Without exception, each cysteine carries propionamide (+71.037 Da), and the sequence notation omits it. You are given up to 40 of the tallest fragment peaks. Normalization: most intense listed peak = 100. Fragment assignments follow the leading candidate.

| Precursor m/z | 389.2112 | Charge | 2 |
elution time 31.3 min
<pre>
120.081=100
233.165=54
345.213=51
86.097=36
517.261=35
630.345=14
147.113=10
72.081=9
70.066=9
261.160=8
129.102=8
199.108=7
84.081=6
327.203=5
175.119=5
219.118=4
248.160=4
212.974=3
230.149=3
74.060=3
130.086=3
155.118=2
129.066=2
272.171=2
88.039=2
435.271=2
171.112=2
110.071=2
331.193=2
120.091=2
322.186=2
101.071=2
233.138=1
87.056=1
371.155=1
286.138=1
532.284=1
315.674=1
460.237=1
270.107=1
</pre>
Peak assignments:
147.113 y1
248.160 y2
345.213 y3
460.237 y4
517.261 y5
630.345 y6
315.674 y6(2+)
261.160 b2
129.102 y1-H2O
130.086 y1-NH3
230.149 y2-H2O
327.203 y3-H2O
233.165 a2
171.112 internal LG
199.108 internal PT
270.107 internal GDP
286.138 internal LGD
371.155 internal GDPT
70.066 P immonium
74.060 T immonium
84.081 K-NH3 immonium
86.097 L/I immonium
88.039 D immonium
120.081 F immonium
Proposed peptide: FLGDPTK - 99%
PTMs: none
Monoisotopic mass: 776.4069 Da
Matched intensity: 90%
Backbone bonds with an ion: 6 of 6
From protein: Carboxylic ester hydrolase (BREH1, F6RL89)
Protein positions: 308-314

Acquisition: The sample originates from Bos taurus. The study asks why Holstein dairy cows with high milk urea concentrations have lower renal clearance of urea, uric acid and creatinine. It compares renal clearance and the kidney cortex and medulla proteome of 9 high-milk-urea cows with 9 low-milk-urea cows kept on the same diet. Sample conditions: strain: German Holstein; material: kidney cortex and medulla; medium: total mixed ration, 15% crude protein. Proteolytic enzyme: trypsin. MS/MS acquired on Q Exactive HF.